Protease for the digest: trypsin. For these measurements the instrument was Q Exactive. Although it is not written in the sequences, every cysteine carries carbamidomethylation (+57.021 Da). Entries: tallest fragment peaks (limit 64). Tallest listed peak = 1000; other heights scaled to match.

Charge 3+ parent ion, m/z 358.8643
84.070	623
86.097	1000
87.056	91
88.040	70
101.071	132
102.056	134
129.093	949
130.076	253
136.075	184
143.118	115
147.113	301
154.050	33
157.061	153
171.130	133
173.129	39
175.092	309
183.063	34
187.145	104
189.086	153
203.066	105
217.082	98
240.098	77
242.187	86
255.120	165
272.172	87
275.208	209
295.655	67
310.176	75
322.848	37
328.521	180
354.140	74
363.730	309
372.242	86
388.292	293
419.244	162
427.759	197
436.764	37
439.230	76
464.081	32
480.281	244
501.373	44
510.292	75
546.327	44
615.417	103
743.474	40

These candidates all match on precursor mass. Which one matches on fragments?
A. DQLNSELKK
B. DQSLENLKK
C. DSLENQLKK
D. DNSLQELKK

Answer: C
Matched fragment ions of the b and y series: 4 for A, 4 for B, 6 for C and 4 for D.

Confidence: probable
Annotated peaks: 86.097 = immonium L/I, 87.056 = immonium N, 88.040 = a1+, 101.071 = immonium Q, 102.056 = immonium E, 147.113 = y1+, 203.066 = b2+, 275.208 = y2+, 388.292 = y3+, 427.759 = y7-H2O++, 436.764 = y7++, 480.281 = y8++